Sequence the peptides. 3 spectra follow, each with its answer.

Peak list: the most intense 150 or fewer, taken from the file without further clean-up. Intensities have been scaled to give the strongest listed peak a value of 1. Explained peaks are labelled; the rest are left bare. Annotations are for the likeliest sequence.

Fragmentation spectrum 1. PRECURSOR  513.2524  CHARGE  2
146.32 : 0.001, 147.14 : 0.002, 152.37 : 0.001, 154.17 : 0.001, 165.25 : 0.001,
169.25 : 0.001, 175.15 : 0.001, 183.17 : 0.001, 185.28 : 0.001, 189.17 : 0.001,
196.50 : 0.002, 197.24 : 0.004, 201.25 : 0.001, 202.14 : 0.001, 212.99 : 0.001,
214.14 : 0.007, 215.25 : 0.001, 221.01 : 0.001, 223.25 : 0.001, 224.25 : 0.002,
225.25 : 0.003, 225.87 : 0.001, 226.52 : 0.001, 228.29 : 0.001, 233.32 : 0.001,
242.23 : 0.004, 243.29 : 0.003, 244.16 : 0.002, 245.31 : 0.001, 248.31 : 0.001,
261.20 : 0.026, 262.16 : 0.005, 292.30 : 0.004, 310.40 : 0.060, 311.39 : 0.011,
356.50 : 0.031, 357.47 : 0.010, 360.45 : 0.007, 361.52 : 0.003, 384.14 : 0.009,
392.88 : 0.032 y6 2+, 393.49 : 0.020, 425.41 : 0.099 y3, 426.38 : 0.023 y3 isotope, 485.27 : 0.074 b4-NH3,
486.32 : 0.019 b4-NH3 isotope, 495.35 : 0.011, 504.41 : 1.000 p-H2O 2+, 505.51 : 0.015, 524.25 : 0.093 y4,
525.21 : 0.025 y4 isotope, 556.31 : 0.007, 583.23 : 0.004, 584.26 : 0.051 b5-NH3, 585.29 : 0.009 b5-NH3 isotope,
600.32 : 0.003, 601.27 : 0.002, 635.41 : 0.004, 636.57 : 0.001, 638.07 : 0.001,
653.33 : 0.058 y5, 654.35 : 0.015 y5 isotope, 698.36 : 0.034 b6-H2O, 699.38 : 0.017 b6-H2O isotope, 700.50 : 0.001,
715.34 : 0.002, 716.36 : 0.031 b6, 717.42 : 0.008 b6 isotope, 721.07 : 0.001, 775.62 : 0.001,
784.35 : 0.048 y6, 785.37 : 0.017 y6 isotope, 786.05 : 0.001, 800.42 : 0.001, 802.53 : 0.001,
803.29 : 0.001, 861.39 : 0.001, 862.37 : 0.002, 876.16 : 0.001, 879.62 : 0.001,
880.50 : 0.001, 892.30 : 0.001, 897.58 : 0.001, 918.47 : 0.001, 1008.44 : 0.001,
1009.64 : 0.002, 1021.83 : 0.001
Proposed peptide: QIMEVDYK
Confidence: 99%

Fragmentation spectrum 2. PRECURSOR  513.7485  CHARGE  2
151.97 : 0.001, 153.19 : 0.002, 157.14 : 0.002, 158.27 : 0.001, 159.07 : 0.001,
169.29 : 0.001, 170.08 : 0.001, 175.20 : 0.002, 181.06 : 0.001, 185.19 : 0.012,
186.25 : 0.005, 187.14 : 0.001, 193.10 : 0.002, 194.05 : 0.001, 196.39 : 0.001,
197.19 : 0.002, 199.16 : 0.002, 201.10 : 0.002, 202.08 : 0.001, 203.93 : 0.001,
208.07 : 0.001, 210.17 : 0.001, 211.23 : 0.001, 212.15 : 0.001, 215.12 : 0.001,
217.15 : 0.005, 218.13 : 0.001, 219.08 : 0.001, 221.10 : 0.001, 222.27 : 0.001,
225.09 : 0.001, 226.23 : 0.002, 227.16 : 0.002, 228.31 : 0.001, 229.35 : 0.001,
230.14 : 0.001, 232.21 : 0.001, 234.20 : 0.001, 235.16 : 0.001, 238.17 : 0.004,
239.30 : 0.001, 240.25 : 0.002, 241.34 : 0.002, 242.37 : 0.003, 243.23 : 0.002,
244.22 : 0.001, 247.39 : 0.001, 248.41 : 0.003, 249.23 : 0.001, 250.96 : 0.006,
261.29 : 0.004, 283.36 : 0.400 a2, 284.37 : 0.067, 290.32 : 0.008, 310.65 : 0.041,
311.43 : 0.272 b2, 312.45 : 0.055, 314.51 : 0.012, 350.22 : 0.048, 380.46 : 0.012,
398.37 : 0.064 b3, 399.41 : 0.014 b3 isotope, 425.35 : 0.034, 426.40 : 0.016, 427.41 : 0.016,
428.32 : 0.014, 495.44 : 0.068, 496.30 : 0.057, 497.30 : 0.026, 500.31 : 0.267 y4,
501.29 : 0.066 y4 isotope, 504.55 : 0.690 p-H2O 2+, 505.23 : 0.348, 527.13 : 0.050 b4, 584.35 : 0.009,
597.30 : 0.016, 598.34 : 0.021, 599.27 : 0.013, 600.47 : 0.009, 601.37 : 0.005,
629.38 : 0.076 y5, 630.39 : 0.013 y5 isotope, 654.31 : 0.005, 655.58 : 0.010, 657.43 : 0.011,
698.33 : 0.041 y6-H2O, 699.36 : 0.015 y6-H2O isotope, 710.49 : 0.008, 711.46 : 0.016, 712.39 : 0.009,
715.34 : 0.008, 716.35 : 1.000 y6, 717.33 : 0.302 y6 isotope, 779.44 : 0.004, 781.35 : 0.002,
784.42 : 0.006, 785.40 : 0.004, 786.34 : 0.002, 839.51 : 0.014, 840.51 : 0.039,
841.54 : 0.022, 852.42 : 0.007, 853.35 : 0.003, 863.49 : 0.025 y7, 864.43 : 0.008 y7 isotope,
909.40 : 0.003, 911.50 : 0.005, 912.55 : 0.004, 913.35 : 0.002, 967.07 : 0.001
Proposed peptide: YFSEPIDR
Confidence: 98%

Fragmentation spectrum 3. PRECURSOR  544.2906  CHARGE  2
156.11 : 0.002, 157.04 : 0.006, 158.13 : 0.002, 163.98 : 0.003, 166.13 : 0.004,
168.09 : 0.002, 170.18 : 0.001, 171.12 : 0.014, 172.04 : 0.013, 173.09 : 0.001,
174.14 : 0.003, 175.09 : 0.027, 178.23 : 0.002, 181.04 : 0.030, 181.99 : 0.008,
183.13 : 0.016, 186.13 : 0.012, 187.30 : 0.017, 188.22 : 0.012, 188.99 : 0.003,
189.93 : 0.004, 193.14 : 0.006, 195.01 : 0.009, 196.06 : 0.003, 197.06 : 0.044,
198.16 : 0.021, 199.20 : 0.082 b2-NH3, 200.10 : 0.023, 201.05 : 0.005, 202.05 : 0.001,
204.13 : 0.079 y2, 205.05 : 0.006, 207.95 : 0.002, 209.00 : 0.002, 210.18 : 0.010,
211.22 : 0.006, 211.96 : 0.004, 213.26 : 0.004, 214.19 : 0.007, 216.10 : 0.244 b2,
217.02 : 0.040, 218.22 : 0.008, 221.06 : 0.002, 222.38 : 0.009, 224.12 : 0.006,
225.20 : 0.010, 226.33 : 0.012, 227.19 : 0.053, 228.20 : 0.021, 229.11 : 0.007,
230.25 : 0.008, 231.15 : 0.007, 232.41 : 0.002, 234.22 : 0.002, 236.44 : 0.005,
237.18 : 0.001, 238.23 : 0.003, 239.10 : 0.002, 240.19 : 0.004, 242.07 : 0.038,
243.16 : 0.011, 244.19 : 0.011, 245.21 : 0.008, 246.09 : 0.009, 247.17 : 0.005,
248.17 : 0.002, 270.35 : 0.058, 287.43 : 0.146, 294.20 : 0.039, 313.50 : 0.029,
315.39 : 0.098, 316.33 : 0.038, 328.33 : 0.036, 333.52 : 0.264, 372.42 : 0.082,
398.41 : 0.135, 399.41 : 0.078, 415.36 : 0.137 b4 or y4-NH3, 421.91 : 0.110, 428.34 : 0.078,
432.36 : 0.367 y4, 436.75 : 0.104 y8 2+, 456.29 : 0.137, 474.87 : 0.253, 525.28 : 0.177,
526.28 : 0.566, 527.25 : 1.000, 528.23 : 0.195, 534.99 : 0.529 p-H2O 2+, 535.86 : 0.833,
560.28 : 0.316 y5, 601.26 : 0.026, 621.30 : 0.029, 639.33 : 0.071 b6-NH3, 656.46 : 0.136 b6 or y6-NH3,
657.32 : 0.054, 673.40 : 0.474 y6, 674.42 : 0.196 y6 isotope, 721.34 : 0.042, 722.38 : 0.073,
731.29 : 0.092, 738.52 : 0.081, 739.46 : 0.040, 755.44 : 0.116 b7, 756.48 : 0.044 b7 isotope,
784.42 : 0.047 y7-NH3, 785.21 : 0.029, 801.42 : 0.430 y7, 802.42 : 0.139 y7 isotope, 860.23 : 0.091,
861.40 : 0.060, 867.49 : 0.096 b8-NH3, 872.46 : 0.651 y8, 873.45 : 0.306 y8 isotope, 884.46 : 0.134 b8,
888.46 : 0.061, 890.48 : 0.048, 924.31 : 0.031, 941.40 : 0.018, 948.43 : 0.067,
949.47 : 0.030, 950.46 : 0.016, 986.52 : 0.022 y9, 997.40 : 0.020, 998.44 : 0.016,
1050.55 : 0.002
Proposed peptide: TNAQLQVEGK
Confidence: 99%

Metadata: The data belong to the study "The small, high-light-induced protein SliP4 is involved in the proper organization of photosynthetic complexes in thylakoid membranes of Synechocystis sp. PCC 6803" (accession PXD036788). Species: Synechocystis sp. PCC 6803. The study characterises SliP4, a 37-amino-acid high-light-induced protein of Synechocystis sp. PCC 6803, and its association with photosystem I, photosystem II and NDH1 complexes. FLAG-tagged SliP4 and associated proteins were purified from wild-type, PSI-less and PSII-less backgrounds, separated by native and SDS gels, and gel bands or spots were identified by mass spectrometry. Proteolysis: trypsin. Instrument = LTQ Orbitrap Velos. Fragment tolerance: 0.5 m/z.